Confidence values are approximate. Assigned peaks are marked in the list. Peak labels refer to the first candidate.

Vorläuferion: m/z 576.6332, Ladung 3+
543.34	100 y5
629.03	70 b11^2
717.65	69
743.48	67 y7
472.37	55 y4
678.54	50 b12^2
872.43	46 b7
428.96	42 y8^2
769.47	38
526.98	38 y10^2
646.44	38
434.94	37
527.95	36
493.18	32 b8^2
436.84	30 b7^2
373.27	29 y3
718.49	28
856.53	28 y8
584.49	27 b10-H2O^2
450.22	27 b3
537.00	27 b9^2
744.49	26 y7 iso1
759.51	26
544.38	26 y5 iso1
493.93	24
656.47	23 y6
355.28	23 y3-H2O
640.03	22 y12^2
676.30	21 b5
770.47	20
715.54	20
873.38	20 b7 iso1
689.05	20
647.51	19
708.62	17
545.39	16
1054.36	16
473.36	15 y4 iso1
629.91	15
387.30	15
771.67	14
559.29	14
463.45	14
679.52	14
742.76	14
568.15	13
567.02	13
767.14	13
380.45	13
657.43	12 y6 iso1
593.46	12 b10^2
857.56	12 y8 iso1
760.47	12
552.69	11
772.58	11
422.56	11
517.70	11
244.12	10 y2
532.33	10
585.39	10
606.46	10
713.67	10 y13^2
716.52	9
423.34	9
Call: (+26)-M(ox)EFPEPVISIAVEPK
Chance of being right: 0.85
Runners-up: none
PTMs: an acetaldehyde adduct on the N-terminus and oxidation on M1 | Theoretical neutral mass: 1726.8852 Da | Share of listed intensity explained: 57% | Bonds covered: 10 of 14 | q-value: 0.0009 | Observed mass: 1726.878 Da | Stretches of unproven order: M1-E2, P4-E5, P6-V7, P14-K15

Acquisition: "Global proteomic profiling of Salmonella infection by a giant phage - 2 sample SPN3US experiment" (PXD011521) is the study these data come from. Proteins were cut into peptides with trypsin. For these measurements the instrument was LTQ Orbitrap Velos. Fragment m/z values are accurate only to about 0.5.